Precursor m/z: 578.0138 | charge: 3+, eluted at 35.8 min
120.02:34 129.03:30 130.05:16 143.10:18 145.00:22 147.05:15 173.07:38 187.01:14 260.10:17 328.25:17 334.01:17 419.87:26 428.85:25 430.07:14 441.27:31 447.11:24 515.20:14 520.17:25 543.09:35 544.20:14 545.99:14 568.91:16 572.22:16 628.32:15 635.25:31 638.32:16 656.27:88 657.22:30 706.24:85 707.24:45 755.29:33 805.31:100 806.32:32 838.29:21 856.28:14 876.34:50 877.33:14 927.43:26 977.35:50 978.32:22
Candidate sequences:
1) SKDVLLVTAVADFILK: secure
Formula: C81H138N18O23
Calculated monoisotopic mass: 1731.0182 Da
Precursor mass error: +0.8 ppm
Cleavages seen: 11 of 15
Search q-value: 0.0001
Precursor neutral mass: 1731.020 Da
Assignments:
120.02 34 imm(F)
129.03 30 y1-H2O
130.05 16 n/a
143.10 18 n/a
145.00 22 n/a
147.05 15 y1
173.07 38 n/a
187.01 14 y3^2
260.10 17 y2
328.25 17 n/a
334.01 17 n/a
419.87 26 n/a
428.85 25 b8^2
430.07 14 n/a
441.27 31 n/a
447.11 24 n/a
515.20 14 a5
520.17 25 y4
543.09 35 b5
544.20 14 b5 M+1
545.99 14 n/a
568.91 16 n/a
572.22 16 precursor-H2O^3
628.32 15 n/a
635.25 31 y5
638.32 16 b6-H2O
656.27 88 b6
657.22 30 b6 M+1
706.24 85 y6
707.24 45 y6 M+1
755.29 33 b7
805.31 100 y7
806.32 32 y7 M+1
838.29 21 n/a
856.28 14 b8
876.34 50 y8
877.33 14 y8 M+1
927.43 26 b9
977.35 50 y9
978.32 22 y9 M+1

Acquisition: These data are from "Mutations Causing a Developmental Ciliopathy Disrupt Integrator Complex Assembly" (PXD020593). The study covers Drosophila melanogaster and Homo sapiens. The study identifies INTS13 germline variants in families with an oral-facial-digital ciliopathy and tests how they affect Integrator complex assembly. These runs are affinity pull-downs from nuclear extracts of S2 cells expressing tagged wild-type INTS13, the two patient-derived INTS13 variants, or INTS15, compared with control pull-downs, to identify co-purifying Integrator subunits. Recorded for this sample: strain: S2. The proteins were cleaved with trypsin. Mass spectrometer used: Orbitrap Fusion. Expect fragment mass errors of up to 0.5 m/z.